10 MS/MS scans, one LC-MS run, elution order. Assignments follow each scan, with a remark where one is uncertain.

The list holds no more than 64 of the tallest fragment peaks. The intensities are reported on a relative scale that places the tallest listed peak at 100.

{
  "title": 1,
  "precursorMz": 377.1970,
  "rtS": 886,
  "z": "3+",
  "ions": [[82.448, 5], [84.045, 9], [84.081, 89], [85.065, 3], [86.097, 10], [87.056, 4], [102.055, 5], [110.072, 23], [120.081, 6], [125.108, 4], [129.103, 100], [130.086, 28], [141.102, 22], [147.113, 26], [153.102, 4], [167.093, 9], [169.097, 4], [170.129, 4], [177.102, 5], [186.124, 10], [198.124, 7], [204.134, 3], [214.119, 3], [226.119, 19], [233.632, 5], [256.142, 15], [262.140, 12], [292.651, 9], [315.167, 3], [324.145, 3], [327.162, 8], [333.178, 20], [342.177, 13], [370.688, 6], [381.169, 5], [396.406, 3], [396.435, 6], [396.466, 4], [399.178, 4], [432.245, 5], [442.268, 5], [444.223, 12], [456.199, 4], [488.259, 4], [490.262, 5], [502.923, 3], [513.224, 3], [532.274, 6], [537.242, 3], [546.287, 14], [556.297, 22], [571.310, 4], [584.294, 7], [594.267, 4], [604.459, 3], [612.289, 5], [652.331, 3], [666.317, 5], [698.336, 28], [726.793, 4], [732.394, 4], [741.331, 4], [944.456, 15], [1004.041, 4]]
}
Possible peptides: {"GKGFH[+57.0215]NVADK": 0.70, "another sequence or form": 0.30}
Measured neutral mass: 1128.569 Da
Peak assignments:
- 84.081: immonium K-NH3
- 87.056: immonium N
- 110.072: immonium H
- 120.081: immonium F
- 129.103: y(1)-H2O
- 130.086: y(1)-NH3
- 147.113: y(1)
- 167.093: y(3)++
- 169.097: b(2)-NH3
- 186.124: b(2)
- 226.119: b(3)-NH3
- 262.140: y(2)
- 292.651: b(5)++
- 315.167: y(3)-H2O
- 333.178: y(3)
- 370.688: y(6)++
- 399.178: int. GFH[+57.0215]
- 432.245: y(4)
- 444.223: y(7)++
- 456.199: int. FH[+57.0215]N
- 513.224: int. GFH[+57.0215]N
- 546.287: y(5)
- 556.297: a(5)
- 584.294: b(5)
- 698.336: b(6)
- 944.456: y(8)

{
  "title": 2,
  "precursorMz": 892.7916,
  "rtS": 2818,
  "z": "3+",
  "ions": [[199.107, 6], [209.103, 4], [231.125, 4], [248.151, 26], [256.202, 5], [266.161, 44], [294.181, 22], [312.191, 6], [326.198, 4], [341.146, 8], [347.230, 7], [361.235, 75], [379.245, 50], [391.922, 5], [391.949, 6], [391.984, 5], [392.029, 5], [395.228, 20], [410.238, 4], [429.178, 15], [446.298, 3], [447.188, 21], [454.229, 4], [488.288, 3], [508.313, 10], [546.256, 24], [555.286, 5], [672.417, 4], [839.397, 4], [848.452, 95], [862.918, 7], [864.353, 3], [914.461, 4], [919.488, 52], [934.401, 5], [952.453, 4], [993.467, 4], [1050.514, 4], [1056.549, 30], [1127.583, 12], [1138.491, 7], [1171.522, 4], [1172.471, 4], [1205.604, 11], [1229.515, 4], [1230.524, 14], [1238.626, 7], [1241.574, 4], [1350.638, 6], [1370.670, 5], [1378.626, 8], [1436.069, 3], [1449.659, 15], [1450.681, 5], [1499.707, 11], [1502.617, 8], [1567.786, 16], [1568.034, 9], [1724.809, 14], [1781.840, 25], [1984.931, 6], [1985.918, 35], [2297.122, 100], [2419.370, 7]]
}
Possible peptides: {"HKIPTIGFGPGAEDQAHAPNEITFK picked at isotope +1": 0.99}
Measured neutral mass: 2675.353 Da (M+1 peak)
Peak assignments:
- 199.107: int. PT
- 209.103: int. AH
- 248.151: b(2)-H2O
- 266.161: b(2)
- 294.181: y(2)
- 312.191: int. IPT
- 341.146: int. PNE
- 361.235: b(3)-H2O
- 379.245: b(3)
- 395.228: y(3)
- 454.229: int. PNEI
- 508.313: y(4)
- 555.286: y(10)-H2O++
- 672.417: b(6)-H2O
- 848.452: y(7)
- 862.918: y(16)++
- 914.461: b(18)++
- 919.488: y(8)
- 993.467: y(19)++
- 1056.549: y(9)
- 1127.583: y(10)
- 1205.604: y(23)++
- 1238.626: y(11)-NH3
- 1370.670: y(12)
- 1499.707: y(13)
- 1724.809: y(16)
- 1781.840: y(17)
- 1985.918: y(19)
- 2297.122: y(22)

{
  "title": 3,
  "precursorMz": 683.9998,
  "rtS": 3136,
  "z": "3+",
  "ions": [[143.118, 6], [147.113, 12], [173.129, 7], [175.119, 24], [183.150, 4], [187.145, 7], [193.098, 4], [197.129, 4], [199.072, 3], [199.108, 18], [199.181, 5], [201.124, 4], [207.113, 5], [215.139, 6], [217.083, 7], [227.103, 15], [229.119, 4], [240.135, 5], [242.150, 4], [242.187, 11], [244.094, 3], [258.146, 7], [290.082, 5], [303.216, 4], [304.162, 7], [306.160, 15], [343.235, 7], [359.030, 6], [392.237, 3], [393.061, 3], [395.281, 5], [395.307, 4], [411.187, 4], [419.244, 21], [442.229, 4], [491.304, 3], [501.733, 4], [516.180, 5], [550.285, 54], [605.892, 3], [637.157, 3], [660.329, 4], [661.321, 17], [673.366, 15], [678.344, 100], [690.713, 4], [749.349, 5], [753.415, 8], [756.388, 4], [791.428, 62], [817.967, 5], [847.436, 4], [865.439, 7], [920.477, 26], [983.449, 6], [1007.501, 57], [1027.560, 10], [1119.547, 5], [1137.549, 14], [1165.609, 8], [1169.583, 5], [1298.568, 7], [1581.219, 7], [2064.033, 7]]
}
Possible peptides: {"IKTPSPEC[+57.0215]ESEIQMLMR picked at isotope +1": 0.99}
Measured neutral mass: 2048.978 Da (M+1 peak)
Peak assignments:
- 175.119: y(1)
- 199.072: int. ES-H2O
- 199.108: int. TP
- 217.083: int. ES
- 227.103: int. PE
- 242.150: int. IQ
- 242.187: b(2)
- 290.082: int. EC[+57.0215]
- 306.160: y(2)
- 343.235: b(3)
- 411.187: int. PSPE
- 419.244: y(3)
- 516.180: int. PEC[+57.0215]E
- 550.285: y(4)
- 661.321: y(5)-NH3
- 678.344: y(5)
- 753.415: b(7)
- 791.428: y(6)
- 920.477: y(7)
- 1007.501: y(8)

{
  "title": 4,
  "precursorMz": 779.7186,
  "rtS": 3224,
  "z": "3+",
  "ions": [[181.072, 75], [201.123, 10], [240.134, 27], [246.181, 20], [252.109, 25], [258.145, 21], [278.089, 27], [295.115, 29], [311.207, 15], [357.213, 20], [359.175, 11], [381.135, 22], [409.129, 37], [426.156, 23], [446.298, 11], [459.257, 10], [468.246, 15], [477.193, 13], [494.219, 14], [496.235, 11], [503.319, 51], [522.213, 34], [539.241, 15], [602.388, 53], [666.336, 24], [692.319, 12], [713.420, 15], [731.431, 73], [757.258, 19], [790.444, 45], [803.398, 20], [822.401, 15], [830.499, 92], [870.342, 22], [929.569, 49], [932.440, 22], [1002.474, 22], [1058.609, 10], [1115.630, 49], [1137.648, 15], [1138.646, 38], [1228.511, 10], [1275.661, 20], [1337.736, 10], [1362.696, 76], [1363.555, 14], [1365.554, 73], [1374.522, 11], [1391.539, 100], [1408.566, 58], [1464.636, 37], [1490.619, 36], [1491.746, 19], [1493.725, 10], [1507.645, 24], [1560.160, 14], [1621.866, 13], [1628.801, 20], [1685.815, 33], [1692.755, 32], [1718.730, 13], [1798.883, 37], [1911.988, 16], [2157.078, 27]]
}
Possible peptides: {"[+43.0058]-HNMILGHESC[+57.0215]GEVVEVGSLVK": 0.80, "another sequence or form": 0.20}
Measured neutral mass: 2336.134 Da
Peak assignments:
- 181.072: b(1)
- 201.123: int. SL
- 240.134: int. GSL-H2O
- 246.181: y(2)
- 258.145: int. GSL
- 278.089: b(2)-NH3
- 295.115: b(2)
- 357.213: y(7)-H2O++
- 359.175: int. NMI
- 409.129: b(3)-NH3
- 426.156: b(3)
- 446.298: y(4)
- 503.319: y(5)
- 522.213: b(4)-NH3
- 539.241: b(4)
- 602.388: y(6)
- 692.319: b(6)-NH3
- 713.420: y(7)-H2O
- 731.431: y(7)
- 830.499: y(8)
- 929.569: y(9)
- 1058.609: y(10)
- 1115.630: y(11)
- 1275.661: y(12)
- 1362.696: y(13)
- 1391.539: b(12)-NH3
- 1408.566: b(12)
- 1490.619: b(13)-NH3
- 1491.746: y(14)
- 1507.645: b(13)
- 1628.801: y(15)
- 1685.815: y(16)
- 1718.730: b(15)-NH3
- 1911.988: y(18)
- 2157.078: y(20)

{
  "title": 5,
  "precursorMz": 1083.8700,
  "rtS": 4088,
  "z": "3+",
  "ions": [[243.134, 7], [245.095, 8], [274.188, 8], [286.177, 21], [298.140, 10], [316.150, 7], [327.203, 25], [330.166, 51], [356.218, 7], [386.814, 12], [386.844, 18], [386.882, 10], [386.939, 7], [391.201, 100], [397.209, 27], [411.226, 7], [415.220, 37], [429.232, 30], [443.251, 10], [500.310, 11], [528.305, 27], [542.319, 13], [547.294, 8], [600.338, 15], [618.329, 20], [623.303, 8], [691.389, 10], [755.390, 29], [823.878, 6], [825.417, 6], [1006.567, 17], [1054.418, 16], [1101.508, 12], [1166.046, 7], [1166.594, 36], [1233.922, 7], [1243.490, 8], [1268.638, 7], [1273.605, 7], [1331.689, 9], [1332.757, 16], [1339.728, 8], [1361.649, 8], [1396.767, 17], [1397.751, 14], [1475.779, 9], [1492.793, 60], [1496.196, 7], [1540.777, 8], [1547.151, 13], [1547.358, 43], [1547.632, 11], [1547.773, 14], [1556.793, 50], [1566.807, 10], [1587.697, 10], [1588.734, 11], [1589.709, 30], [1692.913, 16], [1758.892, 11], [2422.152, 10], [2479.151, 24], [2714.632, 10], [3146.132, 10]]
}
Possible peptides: {"VVSEILESN[+0.9840]GSSSMATVC[+57.0215]GGTLSLLHAGVPM[+15.9949]K picked at isotope +1": 0.85, "another sequence or form": 0.15}
Measured neutral mass: 3248.588 Da (M+1 peak)
Peak assignments:
- 286.177: b(3)
- 298.140: int. VSE-H2O
- 316.150: int. VSE
- 327.203: y(3)-CH4SO
- 330.166: int. SEI
- 356.218: int. EIL
- 391.201: y(3)
- 397.209: b(4)-H2O
- 415.220: b(4)
- 429.232: int. VSEI
- 443.251: int. SEIL
- 500.310: a(5)
- 528.305: b(5)
- 547.294: y(5)
- 618.329: y(6)
- 691.389: y(7)-CH4SO
- 755.390: y(7)
- 1332.757: y(14)-CH4SO
- 1339.728: y(13)
- 1396.767: y(14)
- 1492.793: y(15)-CH4SO
- 1556.793: y(15)
- 1692.913: y(17)-CH4SO
- 2479.151: y(25)

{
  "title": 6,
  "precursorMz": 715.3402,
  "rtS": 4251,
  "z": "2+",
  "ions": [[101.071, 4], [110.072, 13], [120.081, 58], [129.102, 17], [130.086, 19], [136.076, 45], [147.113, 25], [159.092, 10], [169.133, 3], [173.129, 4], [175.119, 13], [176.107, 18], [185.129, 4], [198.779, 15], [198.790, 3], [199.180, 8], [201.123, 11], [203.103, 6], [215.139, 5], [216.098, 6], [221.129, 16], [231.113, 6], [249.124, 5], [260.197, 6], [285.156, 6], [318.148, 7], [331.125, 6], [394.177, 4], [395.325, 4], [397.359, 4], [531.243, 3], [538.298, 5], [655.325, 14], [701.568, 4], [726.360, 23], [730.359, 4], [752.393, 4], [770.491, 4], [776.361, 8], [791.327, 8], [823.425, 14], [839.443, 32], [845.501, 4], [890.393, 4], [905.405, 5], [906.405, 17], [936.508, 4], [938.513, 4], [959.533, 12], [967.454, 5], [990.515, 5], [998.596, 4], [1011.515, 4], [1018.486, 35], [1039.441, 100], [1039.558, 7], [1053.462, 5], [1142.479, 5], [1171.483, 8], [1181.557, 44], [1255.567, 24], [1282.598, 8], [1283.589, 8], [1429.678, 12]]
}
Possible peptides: {"FTYLETFDMLK plus a sodium ion in place of a proton (+21.982 Da), site not determined": 0.90}
Measured neutral mass: 1428.666 Da
Peak assignments:
- 120.081: immonium F
- 129.102: y(1)-H2O
- 130.086: y(1)-NH3
- 136.076: immonium Y
- 147.113: y(1)
- 221.129: a(2)
- 231.113: b(2)-H2O
- 249.124: b(2)
- 260.197: y(2)
- 394.177: b(3)-H2O
- 776.361: y(6)
- 905.405: y(7)
- 1018.486: y(8)
- 1039.441: b(8)
- 1181.557: y(9)
- 1282.598: y(10)
- 1429.678: prec

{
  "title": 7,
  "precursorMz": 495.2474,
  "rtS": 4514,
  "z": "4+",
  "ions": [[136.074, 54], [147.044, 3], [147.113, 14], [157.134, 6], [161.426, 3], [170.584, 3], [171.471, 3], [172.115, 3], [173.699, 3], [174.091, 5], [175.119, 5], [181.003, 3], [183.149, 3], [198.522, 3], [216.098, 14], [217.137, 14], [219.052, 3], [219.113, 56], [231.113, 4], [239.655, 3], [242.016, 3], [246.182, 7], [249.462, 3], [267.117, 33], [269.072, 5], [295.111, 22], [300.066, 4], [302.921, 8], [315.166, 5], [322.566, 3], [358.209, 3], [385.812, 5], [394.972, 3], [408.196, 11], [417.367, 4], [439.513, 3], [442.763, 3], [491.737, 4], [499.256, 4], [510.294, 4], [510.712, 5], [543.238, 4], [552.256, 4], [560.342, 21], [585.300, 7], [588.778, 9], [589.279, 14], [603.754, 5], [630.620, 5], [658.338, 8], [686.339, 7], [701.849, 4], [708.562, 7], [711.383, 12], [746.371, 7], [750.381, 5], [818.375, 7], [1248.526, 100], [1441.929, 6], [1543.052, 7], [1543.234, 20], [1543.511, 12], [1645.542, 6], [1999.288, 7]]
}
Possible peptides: {"YMIAPSFTALDAVSQVVK, carrying a calcium ion in place of two protons (+37.947 Da) at an undetermined site": 0.90}
Measured neutral mass: 1976.960 Da
Peak assignments:
- 136.074: immonium Y
- 147.113: y(1)
- 216.098: int. SQ
- 246.182: y(2)
- 267.117: a(2)
- 295.111: b(2)
- 315.166: int. VSQ
- 408.196: b(3)
- 560.342: y(5)
- 658.338: y(12)++
- 701.849: y(13)++
- 750.381: y(14)++
- 1248.526: b(11)

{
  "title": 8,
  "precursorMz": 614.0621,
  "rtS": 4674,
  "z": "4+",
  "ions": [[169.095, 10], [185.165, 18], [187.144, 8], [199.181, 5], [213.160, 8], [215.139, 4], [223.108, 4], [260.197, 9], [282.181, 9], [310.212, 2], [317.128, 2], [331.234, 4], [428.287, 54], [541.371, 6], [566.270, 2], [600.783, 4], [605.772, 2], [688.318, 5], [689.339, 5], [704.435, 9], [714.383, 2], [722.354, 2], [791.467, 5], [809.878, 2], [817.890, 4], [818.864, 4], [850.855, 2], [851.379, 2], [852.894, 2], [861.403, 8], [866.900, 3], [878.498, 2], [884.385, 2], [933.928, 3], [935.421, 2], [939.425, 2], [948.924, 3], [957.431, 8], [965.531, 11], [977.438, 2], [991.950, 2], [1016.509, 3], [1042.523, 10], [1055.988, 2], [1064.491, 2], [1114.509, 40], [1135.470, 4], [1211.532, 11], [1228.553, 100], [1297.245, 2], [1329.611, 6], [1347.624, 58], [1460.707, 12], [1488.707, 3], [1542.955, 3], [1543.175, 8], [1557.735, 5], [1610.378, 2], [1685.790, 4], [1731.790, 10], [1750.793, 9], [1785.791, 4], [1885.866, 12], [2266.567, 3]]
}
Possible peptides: {"VLLTIYNSGDNFLSSSYLPALK, carrying a calcium ion in place of two protons (+37.947 Da) at an undetermined site": 0.90}
Measured neutral mass: 2452.219 Da
Peak assignments:
- 185.165: a(2)
- 187.144: int. LT-CO
- 213.160: b(2)
- 215.139: int. LT
- 260.197: y(2)
- 282.181: int. LPA
- 331.234: y(3)
- 428.287: y(4)
- 541.371: y(5)
- 704.435: y(6)
- 791.467: y(7)
- 809.878: y(15)-H2O++
- 866.900: y(16)-H2O++
- 878.498: y(8)
- 948.924: y(17)-NH3++
- 957.431: y(17)++
- 965.531: y(9)
- 1055.988: y(19)-NH3++
- 1064.491: y(19)++
- 1114.509: b(10)
- 1211.532: b(11)-NH3
- 1228.553: b(11)
- 1460.707: a(13)
- 1488.707: b(13)
- 1557.735: b(14)-H2O
- 1731.790: b(16)-H2O
- 1750.793: y(16)

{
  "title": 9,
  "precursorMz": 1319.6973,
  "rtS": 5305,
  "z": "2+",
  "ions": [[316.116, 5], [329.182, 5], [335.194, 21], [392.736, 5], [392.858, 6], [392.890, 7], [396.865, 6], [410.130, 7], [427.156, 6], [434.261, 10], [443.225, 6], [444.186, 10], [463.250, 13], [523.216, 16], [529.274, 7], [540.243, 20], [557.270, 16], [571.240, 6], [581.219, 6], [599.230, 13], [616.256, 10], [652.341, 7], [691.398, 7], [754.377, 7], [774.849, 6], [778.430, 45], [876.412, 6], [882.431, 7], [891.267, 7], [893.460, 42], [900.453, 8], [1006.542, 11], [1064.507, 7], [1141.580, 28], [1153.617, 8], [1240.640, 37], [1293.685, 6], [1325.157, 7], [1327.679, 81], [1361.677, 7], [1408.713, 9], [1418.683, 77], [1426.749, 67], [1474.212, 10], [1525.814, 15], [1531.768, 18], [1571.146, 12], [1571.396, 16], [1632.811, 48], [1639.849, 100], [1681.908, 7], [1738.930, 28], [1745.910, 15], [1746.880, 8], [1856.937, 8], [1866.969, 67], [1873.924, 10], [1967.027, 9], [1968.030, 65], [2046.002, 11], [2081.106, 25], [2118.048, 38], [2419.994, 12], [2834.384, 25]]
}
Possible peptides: {"NNTGGIITGAVNVVSSFIDSGTVVSTK picked at isotope +1": 0.99}
Measured neutral mass: 2637.380 Da (M+1 peak)
Peak assignments:
- 329.182: int. TGGI
- 335.194: y(3)
- 427.156: b(5)-NH3
- 434.261: y(4)
- 444.186: b(5)
- 529.274: a(6)
- 540.243: b(6)-NH3
- 557.270: b(6)
- 652.341: b(7)-H2O
- 691.398: y(7)
- 754.377: b(8)-NH3
- 778.430: y(8)
- 882.431: b(10)-NH3
- 893.460: y(9)
- 1006.542: y(10)
- 1153.617: y(11)
- 1240.640: y(12)
- 1293.685: b(14)-NH3
- 1327.679: y(13)
- 1408.713: y(14)-H2O
- 1426.749: y(14)
- 1525.814: y(15)
- 1639.849: y(16)
- 1738.930: y(17)
- 1866.969: y(19)
- 1968.030: y(20)
- 2081.106: y(21)

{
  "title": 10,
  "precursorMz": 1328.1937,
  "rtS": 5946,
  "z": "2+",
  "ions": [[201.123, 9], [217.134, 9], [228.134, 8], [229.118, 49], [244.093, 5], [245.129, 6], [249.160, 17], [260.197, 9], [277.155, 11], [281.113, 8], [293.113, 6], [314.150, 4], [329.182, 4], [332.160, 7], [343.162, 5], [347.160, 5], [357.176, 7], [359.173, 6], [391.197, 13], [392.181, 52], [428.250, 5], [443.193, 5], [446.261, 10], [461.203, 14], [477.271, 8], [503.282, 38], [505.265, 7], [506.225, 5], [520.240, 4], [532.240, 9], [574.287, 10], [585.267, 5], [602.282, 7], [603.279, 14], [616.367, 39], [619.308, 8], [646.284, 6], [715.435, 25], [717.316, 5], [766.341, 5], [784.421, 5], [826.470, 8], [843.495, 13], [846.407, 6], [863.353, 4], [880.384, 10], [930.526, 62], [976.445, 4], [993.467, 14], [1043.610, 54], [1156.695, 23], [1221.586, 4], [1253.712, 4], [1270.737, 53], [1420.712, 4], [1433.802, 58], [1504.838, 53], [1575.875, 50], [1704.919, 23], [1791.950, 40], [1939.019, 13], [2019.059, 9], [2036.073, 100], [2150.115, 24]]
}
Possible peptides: {"VEYINPFSEAAYNILSQVLGGEIK picked at isotope +1": 0.99}
Measured neutral mass: 2654.373 Da (M+1 peak)
Peak assignments:
- 201.123: a(2)
- 217.134: int. PF-CO
- 228.134: int. IN
- 229.118: b(2)
- 244.093: int. GGE
- 245.129: int. PF
- 249.160: int. YI-CO
- 260.197: y(2)
- 277.155: int. YI
- 293.113: int. EY
- 314.150: int. PFS-H2O
- 329.182: int. LSQ
- 332.160: int. PFS
- 357.176: int. LGGE
- 359.173: int. NPF
- 391.197: int. YIN
- 392.181: b(3)
- 428.250: y(4)-H2O
- 446.261: y(4)
- 461.203: int. PFSE
- 477.271: a(4)
- 503.282: y(5)
- 505.265: b(4)
- 520.240: int. EYIN
- 532.240: int. PFSEA
- 602.282: b(5)-NH3
- 603.279: int. PFSEAA
- 616.367: y(6)
- 619.308: b(5)
- 715.435: y(7)
- 826.470: y(8)-NH3
- 843.495: y(8)
- 846.407: b(7)-NH3
- 930.526: y(9)
- 1043.610: y(10)
- 1156.695: y(11)
- 1221.586: b(11)
- 1253.712: y(12)-NH3
- 1270.737: y(12)
- 1433.802: y(13)
- 1504.838: y(14)
- 1575.875: y(15)
- 1704.919: y(16)
- 1791.950: y(17)
- 1939.019: y(18)
- 2019.059: y(19)-NH3
- 2036.073: y(19)
- 2150.115: y(20)

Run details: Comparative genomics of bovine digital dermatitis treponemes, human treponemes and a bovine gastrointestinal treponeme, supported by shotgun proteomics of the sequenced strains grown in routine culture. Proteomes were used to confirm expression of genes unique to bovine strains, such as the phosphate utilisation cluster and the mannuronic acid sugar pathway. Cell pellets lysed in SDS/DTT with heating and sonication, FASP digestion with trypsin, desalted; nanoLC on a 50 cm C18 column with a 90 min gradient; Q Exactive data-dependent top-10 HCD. The digestion used trypsin. The data come from Q Exactive.